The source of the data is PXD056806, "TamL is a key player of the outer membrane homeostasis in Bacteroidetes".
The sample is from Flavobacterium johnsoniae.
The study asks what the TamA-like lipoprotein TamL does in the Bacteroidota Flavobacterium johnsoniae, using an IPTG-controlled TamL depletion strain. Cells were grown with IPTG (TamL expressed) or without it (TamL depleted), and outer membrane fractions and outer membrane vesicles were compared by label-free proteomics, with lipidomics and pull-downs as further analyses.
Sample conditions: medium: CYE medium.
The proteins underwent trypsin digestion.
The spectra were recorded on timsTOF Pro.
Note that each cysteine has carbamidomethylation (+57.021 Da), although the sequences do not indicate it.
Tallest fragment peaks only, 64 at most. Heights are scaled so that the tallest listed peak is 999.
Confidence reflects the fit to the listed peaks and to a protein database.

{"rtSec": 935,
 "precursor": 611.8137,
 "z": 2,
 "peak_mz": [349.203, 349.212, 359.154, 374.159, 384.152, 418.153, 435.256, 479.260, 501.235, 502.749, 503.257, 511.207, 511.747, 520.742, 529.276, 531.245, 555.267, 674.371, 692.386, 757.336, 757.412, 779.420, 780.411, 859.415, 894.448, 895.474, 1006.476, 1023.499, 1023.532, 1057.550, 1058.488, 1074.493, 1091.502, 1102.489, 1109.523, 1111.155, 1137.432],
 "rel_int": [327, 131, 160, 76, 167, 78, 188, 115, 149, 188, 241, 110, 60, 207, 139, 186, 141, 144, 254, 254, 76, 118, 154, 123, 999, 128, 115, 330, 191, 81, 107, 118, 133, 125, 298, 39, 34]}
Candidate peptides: {"ISQDSTLETTK": "99%"}
Modifications: none; Matched intensity: 43%; Bond coverage: 6 of 10; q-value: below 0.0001; Neutral mass: 1221.613 Da; Residues the ladder does not order: T6-E8, T9-K11
Fragment annotation:
mz,ion
349.212,y3
692.386,y6
779.420,y7
894.448,y8
511.747,y9^2
1109.523,y10
555.267,y10^2
531.245,b5
674.371,y6-H2O
502.749,y9-H2O^2
1091.502,y10-H2O
1058.488,b10-H2O